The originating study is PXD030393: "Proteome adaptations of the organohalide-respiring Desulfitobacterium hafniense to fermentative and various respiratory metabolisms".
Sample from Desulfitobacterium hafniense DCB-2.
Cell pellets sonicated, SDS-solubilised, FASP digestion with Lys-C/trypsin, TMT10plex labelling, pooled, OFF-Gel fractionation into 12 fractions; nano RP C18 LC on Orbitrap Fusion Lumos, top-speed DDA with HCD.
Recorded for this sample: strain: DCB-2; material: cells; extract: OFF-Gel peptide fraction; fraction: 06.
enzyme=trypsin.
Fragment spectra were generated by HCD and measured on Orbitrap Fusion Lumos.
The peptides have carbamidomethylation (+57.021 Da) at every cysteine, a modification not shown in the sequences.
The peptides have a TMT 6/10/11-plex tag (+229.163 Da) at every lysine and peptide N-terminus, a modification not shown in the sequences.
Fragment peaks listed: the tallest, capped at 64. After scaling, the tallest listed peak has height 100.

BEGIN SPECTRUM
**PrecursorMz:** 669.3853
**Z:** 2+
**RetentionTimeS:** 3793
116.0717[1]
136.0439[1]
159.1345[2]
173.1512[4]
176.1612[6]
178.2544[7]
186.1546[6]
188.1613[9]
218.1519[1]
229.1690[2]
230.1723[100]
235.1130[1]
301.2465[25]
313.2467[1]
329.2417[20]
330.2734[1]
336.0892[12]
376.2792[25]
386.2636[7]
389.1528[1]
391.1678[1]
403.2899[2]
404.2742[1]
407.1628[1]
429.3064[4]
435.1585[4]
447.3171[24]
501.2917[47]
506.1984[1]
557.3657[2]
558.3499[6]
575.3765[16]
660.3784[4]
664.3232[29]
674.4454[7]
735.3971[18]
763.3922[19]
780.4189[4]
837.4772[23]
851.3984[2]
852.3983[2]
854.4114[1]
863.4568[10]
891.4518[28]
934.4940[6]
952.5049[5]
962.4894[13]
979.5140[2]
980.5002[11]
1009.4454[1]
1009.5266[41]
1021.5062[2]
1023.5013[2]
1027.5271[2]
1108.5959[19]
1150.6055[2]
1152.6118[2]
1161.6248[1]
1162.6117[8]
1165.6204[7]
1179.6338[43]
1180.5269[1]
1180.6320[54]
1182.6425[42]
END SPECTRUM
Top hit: VGDM(diox)VQAK
Match probability: 90%
Mods: dioxidation on M4
Chemical formula: C51[13C]8H102N12[15N]2O18S
Precursor error: +10.0 ppm
Cleavages seen: 7 of 7
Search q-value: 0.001
Organism: Desulfitobacterium hafniense
Order not fixed by the main ion series: none
What each peak is: 230.17 whole tag; 501.29 b3; 1009.53 y7; 664.32 b4; 891.45 b6; 376.28 y1; 301.25 a1; 447.32 y2; 837.48 y5; 329.24 b1; 763.39 b5; 735.40 a5; 575.38 y3; 962.49 b7; 336.09 int GDM(diox); 863.46 a6; 674.45 y4; 386.26 b2; 934.49 y6-H2O; 558.35 y3-NH3; 952.50 y6; 435.16 int GDM(diox)V; 660.38 parent-H2O(2+); 429.31 y2-H2O; 557.37 y3-H2O; 506.20 int DM(diox)VQ; 391.17 int M(diox)VQ